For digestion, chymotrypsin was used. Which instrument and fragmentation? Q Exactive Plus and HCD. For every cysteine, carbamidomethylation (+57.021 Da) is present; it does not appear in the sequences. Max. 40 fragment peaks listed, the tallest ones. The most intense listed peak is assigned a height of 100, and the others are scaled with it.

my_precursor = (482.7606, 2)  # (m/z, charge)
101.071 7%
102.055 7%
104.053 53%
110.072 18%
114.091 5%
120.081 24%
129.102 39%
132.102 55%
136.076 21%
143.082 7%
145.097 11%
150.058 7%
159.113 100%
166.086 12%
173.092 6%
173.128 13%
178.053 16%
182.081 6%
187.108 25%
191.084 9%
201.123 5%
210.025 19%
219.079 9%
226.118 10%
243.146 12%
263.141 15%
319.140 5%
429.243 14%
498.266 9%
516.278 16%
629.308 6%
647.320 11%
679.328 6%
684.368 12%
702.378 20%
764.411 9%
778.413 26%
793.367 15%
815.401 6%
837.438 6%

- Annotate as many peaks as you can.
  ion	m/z
y1	132.102
y2	263.141
y7	778.413
b2	187.108
b4	429.243
b5	516.278
b7	702.378
y1-H2O	114.091
b5-H2O	498.266
b7-H2O	684.368
b8-H2O	815.401
a2	159.113
int(SM-CO)	191.084
int(SM)	219.079
int(NK)	243.146
Imm-M	104.053

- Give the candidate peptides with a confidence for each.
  {"SVNKSVSML": "99%"}

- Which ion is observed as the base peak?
  That peak, m/z 159.113, is a2: the first 2 residues (SV), charge 1+, minus CO.

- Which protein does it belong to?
  Ras/Rap GTPase-activating protein SynGAP (SYNGAP1, Q96PV0), residues 836 to 844.

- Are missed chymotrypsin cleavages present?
  None.

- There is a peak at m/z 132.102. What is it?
  m/z 132.102 is identified as y1, representing the last residue (L), charge 1+.